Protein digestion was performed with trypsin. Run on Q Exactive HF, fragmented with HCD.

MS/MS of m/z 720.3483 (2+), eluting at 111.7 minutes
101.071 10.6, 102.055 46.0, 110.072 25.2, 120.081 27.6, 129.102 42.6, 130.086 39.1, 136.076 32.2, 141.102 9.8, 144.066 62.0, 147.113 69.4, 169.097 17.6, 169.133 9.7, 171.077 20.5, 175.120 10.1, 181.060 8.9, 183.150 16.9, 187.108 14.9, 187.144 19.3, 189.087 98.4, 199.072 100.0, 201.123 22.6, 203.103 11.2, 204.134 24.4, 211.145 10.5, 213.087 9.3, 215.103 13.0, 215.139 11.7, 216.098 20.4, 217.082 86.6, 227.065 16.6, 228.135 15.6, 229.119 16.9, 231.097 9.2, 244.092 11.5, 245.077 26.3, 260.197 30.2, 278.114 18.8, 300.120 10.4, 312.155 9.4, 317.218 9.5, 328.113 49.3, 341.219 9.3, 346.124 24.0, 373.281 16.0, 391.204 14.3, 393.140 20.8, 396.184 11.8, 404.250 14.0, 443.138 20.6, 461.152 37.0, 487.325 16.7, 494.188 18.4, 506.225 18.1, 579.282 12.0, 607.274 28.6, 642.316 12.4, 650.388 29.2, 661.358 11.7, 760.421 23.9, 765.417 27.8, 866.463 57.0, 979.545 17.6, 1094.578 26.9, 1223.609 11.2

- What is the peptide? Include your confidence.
  DTEDLTDYNLIK, 0.99

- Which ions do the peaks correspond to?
  147.113 [y1 +K], 260.197 [y2 +I], 373.281 [y3 +L], 487.325 [y4 +N], 650.388 [y5 +Y], 765.417 [y6 +D], 866.463 [y7 +T], 979.545 [y8 +L], 1094.578 [y9 +D], 1223.609 [y10 +E], 217.082 [b2 +DT], 346.124 [b3 +E], 461.152 [b4 +D], 129.102 [y1-H2O], 130.086 [y1-NH3], 199.072 [b2-H2O], 328.113 [b3-H2O], 443.138 [b4-H2O], 189.087 [a2], 187.144 [int(LT-CO)], 201.123 [int(DL-CO)], 203.103 [int(TE-CO)], 213.087 [int(TE-H2O)], 215.139 [int(LT)], 227.065 [int(ED-H2O)], 228.135 [int(NL)], 229.119 [int(DL)], 231.097 [int(TE)], 245.077 [int(ED)], 278.114 [int(YN)], 341.219 [int(NLI)], 393.140 [int(DYN)], 494.188 [int(TDYN)], 506.225 [int(DYNL)], 102.055 [immonium E], 136.076 [immonium Y]

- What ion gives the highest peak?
  The ion b2-H2O accounts for m/z 199.072: the first 2 residues (DT), charge 1+ after loss of water.

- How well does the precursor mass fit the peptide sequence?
  Taking 720.3487 as the calculated m/z, the error equals -0.5 ppm.

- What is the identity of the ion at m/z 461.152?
  Peak m/z 461.152 -> b4: the first 4 residues (DTED), charge 1+.

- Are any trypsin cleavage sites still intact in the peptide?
  Count: 0.